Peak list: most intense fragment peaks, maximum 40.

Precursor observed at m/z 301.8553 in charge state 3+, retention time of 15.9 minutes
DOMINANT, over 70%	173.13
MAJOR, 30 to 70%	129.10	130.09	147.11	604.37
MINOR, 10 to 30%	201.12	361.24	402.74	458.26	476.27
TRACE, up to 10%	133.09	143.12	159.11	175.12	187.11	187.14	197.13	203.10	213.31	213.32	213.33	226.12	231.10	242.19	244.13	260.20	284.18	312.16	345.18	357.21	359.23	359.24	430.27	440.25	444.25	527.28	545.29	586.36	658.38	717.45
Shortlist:
- VSLKDTIK, very high, 99%
Calculated mass: 902.5437 Da
Precursor mass error: +0.4 ppm
Bond coverage: 7 of 7
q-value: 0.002
From protein: ATP synthase subunit beta (atpD, Q5ZRA1)
Position in protein: 417-424
Precursor neutral mass: 902.544 Da
Annotation:
147.11: y1
260.20: y2
361.24: y3
476.27: y4
604.37: y5
717.45: y6
359.23: y6^2
402.74: y7^2
187.11: b2
129.10: y1-H2O
130.09: y1-NH3
242.19: y2-H2O
458.26: y4-H2O
586.36: y5-H2O
159.11: a2
173.13: internal SL-CO
201.12: internal SL
244.13: internal KD
345.18: internal KDT
357.21: internal LKD
444.25: internal SLKD

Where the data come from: Source organism: Legionella pneumophila. The digestion used trypsin. Instrument: Q Exactive; fragmentation: HCD.